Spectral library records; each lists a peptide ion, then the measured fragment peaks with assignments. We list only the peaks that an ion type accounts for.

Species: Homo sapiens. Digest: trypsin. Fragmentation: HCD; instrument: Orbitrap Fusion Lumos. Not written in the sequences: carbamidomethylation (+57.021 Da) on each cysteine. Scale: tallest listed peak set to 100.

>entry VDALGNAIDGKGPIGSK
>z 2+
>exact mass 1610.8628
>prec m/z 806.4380
# M/Z	norm. int. [%]	Annotation
147.11	17	y1
215.10	46	b2
243.11	10	int GNA
286.14	100	b3
291.17	33	y3
501.31	14	y5
540.32	12	y6-H2O
558.33	51	y6
607.33	25	y13^2
641.33	18	b7
663.88	14	y14^2
699.39	20	y15^2
743.44	54	y8
756.91	10	y16^2
797.92	16	prec-NH3^2
858.47	65	y9
971.55	51	y10
1042.59	35	y11
1156.63	25	y12
1196.63	18	y13-NH3
1213.65	82	y13
Est. probability: 99%